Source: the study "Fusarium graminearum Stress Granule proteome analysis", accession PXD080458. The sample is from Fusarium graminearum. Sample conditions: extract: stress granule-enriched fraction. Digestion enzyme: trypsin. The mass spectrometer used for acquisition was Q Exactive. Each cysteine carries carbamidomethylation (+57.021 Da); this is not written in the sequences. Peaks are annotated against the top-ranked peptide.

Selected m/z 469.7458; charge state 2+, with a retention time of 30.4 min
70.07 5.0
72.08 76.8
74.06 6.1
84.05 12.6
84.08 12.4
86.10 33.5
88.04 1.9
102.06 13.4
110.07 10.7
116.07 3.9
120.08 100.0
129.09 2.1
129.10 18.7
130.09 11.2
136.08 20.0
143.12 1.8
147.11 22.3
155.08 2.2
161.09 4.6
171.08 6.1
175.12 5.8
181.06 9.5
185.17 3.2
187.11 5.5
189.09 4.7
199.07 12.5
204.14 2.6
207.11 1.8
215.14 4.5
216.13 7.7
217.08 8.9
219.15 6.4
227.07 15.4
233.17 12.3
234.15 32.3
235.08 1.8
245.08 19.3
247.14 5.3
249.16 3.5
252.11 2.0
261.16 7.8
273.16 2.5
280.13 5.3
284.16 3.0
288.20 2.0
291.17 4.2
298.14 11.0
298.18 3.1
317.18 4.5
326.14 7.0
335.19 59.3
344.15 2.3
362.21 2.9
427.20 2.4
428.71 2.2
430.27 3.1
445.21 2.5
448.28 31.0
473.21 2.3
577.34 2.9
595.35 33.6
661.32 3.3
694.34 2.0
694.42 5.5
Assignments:
147.11,y1
234.15,y2
335.19,y3
448.28,y4
595.35,y5
298.18,y5^2+
694.42,y6
245.08,b2
344.15,b3
129.10,y1-18
130.09,y1-17
216.13,y2-18
317.18,y3-18
430.27,y4-18
577.34,y5-18
227.07,b2-18
326.14,b3-18
473.21,b4-18
102.06,a1
217.08,a2
161.09,int. TS-28
171.08,int. TS-18
189.09,int. TS
215.14,int. IT
219.15,int. VF-28
233.17,int. FI-28
247.14,int. VF
261.16,int. FI
362.21,int. FIT
72.08,imm(V)
74.06,imm(T)
84.05,imm(E-18)
84.08,imm(K-17)
86.10,imm(L/I)
88.04,imm(D)
120.08,imm(F)
Sequences that fit:
- EDVFITSK, probability 99%
Molecular formula: C42H67N9O15 | Theoretical neutral mass: 937.4757 Da | Intensity explained: 82% | Backbone bonds with an ion: 6 of 7 | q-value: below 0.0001 | Protein's organism: Gibberella zeae | Precursor neutral mass: 937.477 Da